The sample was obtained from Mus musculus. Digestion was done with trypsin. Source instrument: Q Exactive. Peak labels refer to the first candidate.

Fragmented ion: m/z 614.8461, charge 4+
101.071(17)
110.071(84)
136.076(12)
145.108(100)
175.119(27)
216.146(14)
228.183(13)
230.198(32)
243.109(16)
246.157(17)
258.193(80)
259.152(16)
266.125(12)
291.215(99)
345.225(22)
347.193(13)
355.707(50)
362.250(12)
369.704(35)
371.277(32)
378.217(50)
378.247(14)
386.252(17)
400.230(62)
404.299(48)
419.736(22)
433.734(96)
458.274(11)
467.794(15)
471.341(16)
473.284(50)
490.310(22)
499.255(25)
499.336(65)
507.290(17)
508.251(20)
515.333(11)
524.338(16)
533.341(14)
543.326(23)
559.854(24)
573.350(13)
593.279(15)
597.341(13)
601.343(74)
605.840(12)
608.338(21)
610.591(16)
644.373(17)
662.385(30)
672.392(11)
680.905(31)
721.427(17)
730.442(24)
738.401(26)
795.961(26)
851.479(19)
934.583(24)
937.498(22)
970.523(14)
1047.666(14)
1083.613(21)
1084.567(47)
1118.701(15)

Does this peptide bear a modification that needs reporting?
Yes. To be listed: an iTRAQ 4-plex tag on the N-terminus, an iTRAQ 4-plex tag on K13 and an iTRAQ 4-plex tag on K17.

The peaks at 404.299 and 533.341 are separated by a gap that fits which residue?
The gap is 129.042, which matches glutamate (E), residue mass 129.043.

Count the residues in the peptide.
The peptide has 17 residues.

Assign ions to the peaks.
291.22: y1
404.30: y2
533.34: y3
662.39: y4
934.58: y5
467.79: y5^2
1047.67: y6
524.34: y6^2
1118.70: y7
559.85: y7^2
680.91: y9^2
730.44: y10^2
795.96: y11^2
246.16: b1
345.23: b2
473.28: b3
601.34: b4
738.40: b5
369.70: b5^2
433.73: b6^2
499.26: b7^2
515.33: y3-H2O
644.37: y4-H2O
672.39: y9-NH3^2
851.48: y12-NH3^2
573.35: a4
610.59: parent-NH3^4
243.11: int. NQ
266.13: int. QH
101.07: Q immonium
110.07: H immonium
145.11: intact tag

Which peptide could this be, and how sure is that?
[iTRAQ4plex]-TVQQHQMVNQALK[iTRAQ4plex]EEIK[iTRAQ4plex]
Confidence: 99%
Other contenders: nothing close

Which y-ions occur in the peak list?
y1, y2, y3, y4, y5, y6, y7, y9, y10 and y11.